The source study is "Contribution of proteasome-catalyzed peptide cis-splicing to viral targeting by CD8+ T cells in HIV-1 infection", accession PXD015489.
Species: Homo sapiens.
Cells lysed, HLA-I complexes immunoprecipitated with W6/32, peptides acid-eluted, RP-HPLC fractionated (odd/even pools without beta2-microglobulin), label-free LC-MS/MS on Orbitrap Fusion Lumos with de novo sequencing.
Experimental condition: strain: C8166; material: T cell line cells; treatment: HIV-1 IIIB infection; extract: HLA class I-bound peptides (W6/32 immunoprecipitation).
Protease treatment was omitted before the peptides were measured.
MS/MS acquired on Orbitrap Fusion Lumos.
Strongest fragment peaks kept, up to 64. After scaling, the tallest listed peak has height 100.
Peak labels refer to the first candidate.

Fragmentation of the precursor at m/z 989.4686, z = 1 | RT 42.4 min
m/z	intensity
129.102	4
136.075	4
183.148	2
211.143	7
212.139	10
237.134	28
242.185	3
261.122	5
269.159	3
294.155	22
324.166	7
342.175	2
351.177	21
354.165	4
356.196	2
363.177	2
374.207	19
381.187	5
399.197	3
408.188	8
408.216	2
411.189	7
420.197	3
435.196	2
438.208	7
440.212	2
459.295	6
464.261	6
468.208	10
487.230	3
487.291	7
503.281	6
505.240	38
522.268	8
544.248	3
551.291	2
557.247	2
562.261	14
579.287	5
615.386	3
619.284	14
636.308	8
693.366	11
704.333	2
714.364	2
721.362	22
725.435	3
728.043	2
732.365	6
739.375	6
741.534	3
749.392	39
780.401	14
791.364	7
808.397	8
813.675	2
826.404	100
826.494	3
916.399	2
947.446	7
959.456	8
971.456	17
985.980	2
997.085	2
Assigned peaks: [(522.268, "y4"), (579.287, "y5"), (636.308, "y6"), (749.392, "y7"), (354.165, "b3"), (411.189, "b4"), (468.208, "b5"), (721.362, "b7"), (808.397, "b8"), (505.240, "y4-NH3"), (562.261, "y5-NH3"), (619.284, "y6-NH3"), (732.365, "y7-NH3"), (704.333, "b7-NH3"), (791.364, "b8-NH3"), (440.212, "a5"), (693.366, "a7"), (780.401, "a8"), (971.456, "prec-H2O"), (136.075, "Y immonium")]
Top hit: (-17.03)-QEIGGPRSY (0.99)
Modifications: cyclisation to pyroglutamate on the N-terminus
Monoisotopic mass: 988.4614 Da
Intensity explained: 41%
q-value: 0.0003
Neutral mass: 988.461 Da